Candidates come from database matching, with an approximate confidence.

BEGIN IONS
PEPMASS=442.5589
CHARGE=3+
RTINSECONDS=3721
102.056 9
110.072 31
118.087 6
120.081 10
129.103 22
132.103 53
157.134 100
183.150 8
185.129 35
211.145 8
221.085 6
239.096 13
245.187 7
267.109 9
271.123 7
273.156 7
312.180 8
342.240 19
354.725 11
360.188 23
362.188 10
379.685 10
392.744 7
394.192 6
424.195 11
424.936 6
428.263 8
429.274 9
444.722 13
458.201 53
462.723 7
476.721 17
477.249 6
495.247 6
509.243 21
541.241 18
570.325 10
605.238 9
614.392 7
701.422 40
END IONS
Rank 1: REGDM[Oxidation]PIHELL
ID confidence: very strong, 99%
Other candidates: none found
Modifications: oxidation on M5
Molecular formula: C56H92N16O19S
Calculated monoisotopic mass: 1324.6445 Da
Mass error: +7.8 ppm
Intensity explained: 31%
Backbone bonds with an ion: 5 of 10
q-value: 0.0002
Protein match: Mesoderm induction early response protein 1 (MIER1, Q8N108)
Location: 60-70
Protein's organism: Homo sapiens
What each peak is: [(132.103, "y1"), (458.201, "b4"), (110.072, "imm H"), (541.241, "b9++"), (476.721, "b8++"), (102.056, "imm E"), (605.238, "b5"), (245.187, "y2"), (477.249, "internal PIHE")]
Probable second peptide in the scan: ALSGKSPLL, charge 2, m/z 443.28; its peaks: b2 185.129, y3 342.240, y4 429.274, y6 614.392, y7 701.422

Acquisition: The biological source of the sample is Homo sapiens. Experimental condition: strain: HAP1; material: cultured cells; extract: HLA class I immunopeptides (W6/32 immunoprecipitation). The samples were not digested with a protease. How were the spectra acquired? On Q Exactive HF, using HCD.